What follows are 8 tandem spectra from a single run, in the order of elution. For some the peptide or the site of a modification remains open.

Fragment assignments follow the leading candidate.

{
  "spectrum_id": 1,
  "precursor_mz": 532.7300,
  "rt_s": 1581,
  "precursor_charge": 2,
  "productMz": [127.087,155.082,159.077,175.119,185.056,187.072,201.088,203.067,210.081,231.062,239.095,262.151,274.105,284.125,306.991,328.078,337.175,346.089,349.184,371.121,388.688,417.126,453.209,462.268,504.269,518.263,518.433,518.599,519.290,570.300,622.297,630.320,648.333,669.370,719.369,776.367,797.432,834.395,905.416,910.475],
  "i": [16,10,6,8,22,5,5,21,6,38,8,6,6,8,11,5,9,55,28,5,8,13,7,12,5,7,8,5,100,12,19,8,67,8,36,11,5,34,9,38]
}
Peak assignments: 519.290 [y5]; 648.333 [y6]; 346.089 [b3]; 231.062 [b2]; 719.369 [y7]; 834.395 [y8]; 349.184 [y3]; 203.067 [a2]; 417.126 [b4]; 462.268 [y4]; 630.320 [y6-H2O]; 175.119 [y1]; 262.151 [y2]; 159.077 [internal-DA-CO]; 328.078 [b3-H2O]; 187.072 [internal-DA]; 201.088 [internal-AE]
Peptide: DDDAEGLSSR, near certain, 99%

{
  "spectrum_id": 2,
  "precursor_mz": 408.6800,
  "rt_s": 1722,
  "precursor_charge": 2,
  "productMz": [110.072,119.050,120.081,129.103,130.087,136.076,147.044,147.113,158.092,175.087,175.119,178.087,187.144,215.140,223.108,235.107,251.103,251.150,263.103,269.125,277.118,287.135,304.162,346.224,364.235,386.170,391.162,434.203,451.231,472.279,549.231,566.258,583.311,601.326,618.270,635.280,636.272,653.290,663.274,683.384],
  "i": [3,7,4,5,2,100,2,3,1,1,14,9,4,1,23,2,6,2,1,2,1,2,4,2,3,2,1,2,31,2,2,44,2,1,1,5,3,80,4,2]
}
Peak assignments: 136.076 [imm Y]; 653.290 [y5]; 566.258 [y4]; 451.231 [y3]; 223.108 [a2]; 175.119 [y1]; 251.103 [b2]; 635.280 [y5-H2O]; 120.081 [imm F]; 304.162 [y2]; 549.231 [y4-NH3]; 287.135 [y2-NH3]; 434.203 [y3-NH3]; 235.107 [internal-DF-CO]; 277.118 [internal-FE]; 158.092 [y1-NH3]; 263.103 [internal-DF]
Peptide: YSDFER, near certain, 99%

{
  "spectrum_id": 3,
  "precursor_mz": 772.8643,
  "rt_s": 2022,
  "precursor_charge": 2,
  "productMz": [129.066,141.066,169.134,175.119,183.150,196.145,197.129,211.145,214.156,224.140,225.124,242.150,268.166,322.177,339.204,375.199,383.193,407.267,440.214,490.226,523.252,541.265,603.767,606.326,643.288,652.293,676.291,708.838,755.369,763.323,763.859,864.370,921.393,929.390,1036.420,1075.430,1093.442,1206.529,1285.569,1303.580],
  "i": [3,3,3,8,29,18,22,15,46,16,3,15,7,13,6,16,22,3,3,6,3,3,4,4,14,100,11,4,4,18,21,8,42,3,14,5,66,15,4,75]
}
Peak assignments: 652.293 [y13++]; 1303.580 [y13]; 1093.442 [y11]; 214.156 [a2]; 921.393 [y9]; 183.150 [internal-LP-CO]; 383.193 [internal-PLGD]; 763.859 [prec-H2O++]; 763.323 [y7]; 375.199 [y3]; 224.140 [b2-H2O]; 242.150 [b2]; 1206.529 [y12]; 211.145 [internal-LP]; 643.288 [y13-H2O++]; 1036.420 [y10]; 322.177 [b3-NH3]; 676.291 [y6]; 864.370 [y8]; 175.119 [y1]; 268.166 [internal-PLG]; 490.226 [y4]; 339.204 [b3]; 1075.430 [y11-H2O]; 1285.569 [y13-H2O]; 603.767 [y12++]; 606.326 [b6-H2O]; 708.838 [y14++]; 225.124 [b2-NH3]; 440.214 [internal-PLGDG]; 541.265 [internal-PLGDGT]
Peptide: QLPLGDGTSGEDAER, near certain, 99%

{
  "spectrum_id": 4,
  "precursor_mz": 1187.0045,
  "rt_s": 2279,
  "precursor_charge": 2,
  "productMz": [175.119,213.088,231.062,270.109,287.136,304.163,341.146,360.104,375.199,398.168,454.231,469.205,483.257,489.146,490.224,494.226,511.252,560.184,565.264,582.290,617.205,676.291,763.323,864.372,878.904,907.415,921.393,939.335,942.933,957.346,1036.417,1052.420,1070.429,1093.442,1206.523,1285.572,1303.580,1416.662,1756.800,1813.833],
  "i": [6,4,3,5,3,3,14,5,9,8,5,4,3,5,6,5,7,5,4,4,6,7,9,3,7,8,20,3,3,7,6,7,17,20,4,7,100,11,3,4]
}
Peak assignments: 1303.580 [y13]; 1093.442 [y11]; 921.393 [y9]; 1070.429 [b10]; 341.146 [internal-PDQ]; 1416.662 [y14]; 375.199 [y3]; 763.323 [y7]; 907.415 [y18++]; 398.168 [internal-GPDQ]; 1285.572 [y13-H2O]; 1052.420 [b10-H2O]; 957.346 [b9]; 676.291 [y6]; 878.904 [y17++]; 1036.417 [y10]; 175.119 [y1]; 617.205 [b6]; 490.224 [y4]; 454.231 [internal-PDQL]; 360.104 [b3]; 489.146 [b4]; 560.184 [b5]; 270.109 [internal-GPD]; 1813.833 [y18]; 1206.523 [y12]; 213.088 [internal-PD]; 231.062 [b2]; 1756.800 [y17]; 939.335 [b9-H2O]; 942.933 [y19++]; 304.163 [y2]; 864.372 [y8]; 287.136 [y2-NH3]
Peptide: DDEEAGPDQLPLGDGTSGEDAER, near certain, 99%

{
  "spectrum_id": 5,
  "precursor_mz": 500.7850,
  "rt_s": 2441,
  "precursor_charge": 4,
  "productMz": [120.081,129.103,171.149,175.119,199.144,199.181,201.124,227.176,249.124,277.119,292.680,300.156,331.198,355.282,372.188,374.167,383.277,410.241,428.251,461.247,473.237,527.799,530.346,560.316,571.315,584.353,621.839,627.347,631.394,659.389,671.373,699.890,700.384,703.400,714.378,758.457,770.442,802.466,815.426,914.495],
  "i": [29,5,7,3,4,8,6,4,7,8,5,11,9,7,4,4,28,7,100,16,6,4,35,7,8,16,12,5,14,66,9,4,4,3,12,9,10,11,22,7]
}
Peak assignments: 428.251 [y4]; 659.389 [b5]; 530.346 [b4]; 120.081 [imm F]; 383.277 [b3]; 631.394 [a5]; 621.839 [y12++]; 770.442 [y7]; 331.198 [y3]; 758.457 [b6]; 671.373 [y6]; 571.315 [y11++]; 277.119 [internal-FE]; 199.181 [internal-LL-CO]; 355.282 [a3]; 410.241 [y4-H2O]; 171.149 [internal-VV-CO]; 249.124 [internal-FE-CO]; 201.124 [internal-VT]; 129.103 [y1-H2O]; 372.188 [internal-SANV]; 199.144 [internal-VV]; 374.167 [internal-TSAN]; 527.799 [y10++]; 227.176 [internal-LL]
Peptide: RLLFEVTSANVVKDPPSK, near certain, 99%

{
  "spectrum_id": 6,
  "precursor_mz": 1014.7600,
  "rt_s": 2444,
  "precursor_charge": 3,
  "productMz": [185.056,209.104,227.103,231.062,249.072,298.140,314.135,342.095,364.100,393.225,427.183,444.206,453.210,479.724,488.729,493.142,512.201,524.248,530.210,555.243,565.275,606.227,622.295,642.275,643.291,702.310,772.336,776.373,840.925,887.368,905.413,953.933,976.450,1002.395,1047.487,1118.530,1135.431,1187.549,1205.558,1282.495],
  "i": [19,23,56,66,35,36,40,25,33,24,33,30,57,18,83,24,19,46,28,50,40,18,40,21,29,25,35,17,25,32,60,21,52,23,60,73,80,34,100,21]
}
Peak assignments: 1205.558 [b14]; 488.729 [b11++]; 1135.431 [y10]; 1118.530 [b13]; 231.062 [y2-H2O]; 905.413 [b10]; 1047.487 [b12]; 453.210 [b10++]; 227.103 [internal-PE]; 976.450 [b11]; 555.243 [internal-PEAEQ]; 524.248 [b12++]; 565.275 [b6]; 622.295 [b7]; 314.135 [internal-SPE]; 298.140 [internal-PEA]; 249.072 [y2]; 1187.549 [b14-H2O]; 427.183 [internal-PEAE]; 364.100 [y3]; 444.206 [b10-H2O++]; 643.291 [internal-PESSEL]; 530.210 [internal-PESSE]; 702.310 [internal-PEAEQF]; 393.225 [b4]; 493.142 [y4]; 209.104 [b2]; 1282.495 [y11]; 953.933 [b20++]; 606.227 [y5]; 479.724 [b11-H2O++]; 776.373 [b9]
Peptide: HALAGDGPGEAAASPEAEQFPESSELEDDD isolated at M+1, likely, 75%; else HALAGDGPGEAAASPEAEQ[Deamidated]FPESSELEDDD, long shot, 15%
A deamidated peptide is hard to tell from a heavier isotope of the unmodified one.

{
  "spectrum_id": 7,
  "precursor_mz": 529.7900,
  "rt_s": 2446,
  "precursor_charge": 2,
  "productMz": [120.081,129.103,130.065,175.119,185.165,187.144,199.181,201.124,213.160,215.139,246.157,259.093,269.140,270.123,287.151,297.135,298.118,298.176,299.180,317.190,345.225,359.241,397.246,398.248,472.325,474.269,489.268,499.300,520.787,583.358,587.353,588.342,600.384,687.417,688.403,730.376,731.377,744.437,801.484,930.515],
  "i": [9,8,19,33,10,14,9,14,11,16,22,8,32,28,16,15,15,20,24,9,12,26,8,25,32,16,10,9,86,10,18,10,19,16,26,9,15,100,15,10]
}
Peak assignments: 744.437 [y7]; 520.787 [prec-H2O++]; 175.119 [y1]; 472.325 [y4]; 359.241 [y3]; 246.157 [y2]; 600.384 [y5]; 287.151 [a2]; 687.417 [y6]; 297.135 [b2-H2O]; 298.118 [b2-NH3]; 583.358 [y5-NH3]; 930.515 [y8]
Peptide: QWGSQLLAR, near certain, 99%

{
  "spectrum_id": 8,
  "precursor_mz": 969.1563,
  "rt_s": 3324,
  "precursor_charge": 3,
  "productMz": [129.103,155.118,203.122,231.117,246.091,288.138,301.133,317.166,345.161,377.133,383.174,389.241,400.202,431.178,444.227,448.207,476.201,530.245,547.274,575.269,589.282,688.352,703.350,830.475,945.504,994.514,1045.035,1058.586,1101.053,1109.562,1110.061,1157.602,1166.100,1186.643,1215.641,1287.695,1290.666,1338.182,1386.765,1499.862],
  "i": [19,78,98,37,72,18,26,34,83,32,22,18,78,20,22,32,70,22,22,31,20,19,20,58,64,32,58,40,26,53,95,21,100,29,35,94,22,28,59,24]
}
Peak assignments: 1166.100 [y20++]; 203.122 [a2]; 1110.061 [y19++ isotope]; 1287.695 [y11]; 345.161 [b4]; 246.091 [internal-NM]; 476.201 [b5]; 945.504 [y8]; 1386.765 [y12]; 1045.035 [y18++]; 830.475 [y7]; 1109.562 [y19++]; 1058.586 [y9]; 231.117 [b2]; 1215.641 [y21++]; 317.166 [a4]; 448.207 [a5]; 377.133 [internal-MGGM]; 994.514 [y17++]; 575.269 [b6]; 1186.643 [y10]; 1338.182 [y24++]; 1101.053 [y19-NH3++]; 1499.862 [y13]; 547.274 [a6]; 688.352 [b7]; 129.103 [y1-H2O]; 389.241 [y3]; 288.138 [b3]
Peptide: VMGGMVLETNMNEIVTQIDAQNKLEK, near certain, 99%

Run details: The origin of the sample is Homo sapiens. Fragmentation | HCD.